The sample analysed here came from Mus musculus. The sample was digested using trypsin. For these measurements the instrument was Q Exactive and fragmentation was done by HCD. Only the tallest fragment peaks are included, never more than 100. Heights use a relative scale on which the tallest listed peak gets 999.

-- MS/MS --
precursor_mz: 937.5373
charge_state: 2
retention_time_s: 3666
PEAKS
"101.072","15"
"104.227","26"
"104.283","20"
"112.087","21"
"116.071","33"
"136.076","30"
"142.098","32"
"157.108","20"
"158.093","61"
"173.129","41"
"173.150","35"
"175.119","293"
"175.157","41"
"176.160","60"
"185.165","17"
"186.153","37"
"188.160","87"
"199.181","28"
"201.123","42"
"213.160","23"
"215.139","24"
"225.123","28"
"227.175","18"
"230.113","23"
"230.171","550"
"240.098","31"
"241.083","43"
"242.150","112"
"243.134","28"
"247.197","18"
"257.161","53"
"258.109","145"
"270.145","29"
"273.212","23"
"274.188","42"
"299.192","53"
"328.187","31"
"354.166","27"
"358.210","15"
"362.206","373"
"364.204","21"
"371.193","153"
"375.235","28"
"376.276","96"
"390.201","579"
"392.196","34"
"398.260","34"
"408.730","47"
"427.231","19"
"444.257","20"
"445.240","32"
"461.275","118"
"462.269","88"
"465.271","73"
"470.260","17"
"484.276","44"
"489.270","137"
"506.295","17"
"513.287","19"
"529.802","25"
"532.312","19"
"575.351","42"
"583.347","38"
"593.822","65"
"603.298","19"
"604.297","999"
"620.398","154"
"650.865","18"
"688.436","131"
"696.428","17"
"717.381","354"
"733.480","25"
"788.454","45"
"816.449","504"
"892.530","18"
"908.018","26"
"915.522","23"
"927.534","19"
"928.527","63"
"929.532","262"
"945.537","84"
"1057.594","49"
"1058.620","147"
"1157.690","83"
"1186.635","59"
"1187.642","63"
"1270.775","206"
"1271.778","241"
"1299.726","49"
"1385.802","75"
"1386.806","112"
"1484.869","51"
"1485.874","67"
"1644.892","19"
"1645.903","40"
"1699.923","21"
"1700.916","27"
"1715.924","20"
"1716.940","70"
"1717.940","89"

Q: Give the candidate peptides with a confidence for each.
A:
1. (+229.16)-C(+57.02)VDLVIQELISTVR	99%

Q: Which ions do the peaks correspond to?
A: [(604.297, "b3"), (390.201, "b1"), (230.171, "cleaved tag"), (816.449, "b5"), (362.206, "a1"), (717.381, "b4"), (175.119, "y1"), (929.532, "b6"), (1271.778, "y11 M+1"), (1270.775, "y11"), (371.193, "internal IQE"), (1058.620, "y9"), (258.109, "internal QE"), (489.270, "b2"), (688.436, "y6"), (461.275, "a2"), (242.150, "internal IQ"), (1386.806, "y12 M+1"), (462.269, "y4"), (945.537, "y8"), (1157.690, "y10"), (1385.802, "y12"), (1485.874, "y13 M+1"), (928.527, "parent-H2O++"), (1187.642, "b8 M+1"), (158.093, "y1-NH3"), (1186.635, "b8"), (257.161, "y2-NH3"), (1484.869, "y13"), (1057.594, "b7"), (1299.726, "b9"), (788.454, "a5"), (484.276, "internal IQEL"), (274.188, "y2"), (201.123, "internal IS"), (575.351, "y5"), (173.129, "internal IS-CO"), (445.240, "y4-NH3"), (240.098, "internal QE-H2O"), (328.187, "internal VDL"), (199.181, "internal LI-CO"), (225.123, "internal EL-H2O"), (243.134, "internal EL"), (375.235, "y3"), (215.139, "internal EL-CO"), (213.160, "internal LV"), (230.113, "internal QE-CO"), (112.087, "imm. R-NH3"), (444.257, "y4-H2O"), (157.108, "y1-H2O"), (927.534, "y8-H2O"), (227.175, "internal LI"), (185.165, "internal LV-CO"), (470.260, "internal VIQE"), (101.072, "imm. Q"), (358.210, "y3-NH3")]

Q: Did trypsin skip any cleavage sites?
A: No missed sites.

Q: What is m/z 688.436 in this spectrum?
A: m/z 688.436 is y6: the last 6 residues (LISTVR), charge 1+.

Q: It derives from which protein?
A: Dynamin-2 (Dnm2, P39054), residues 427 to 440.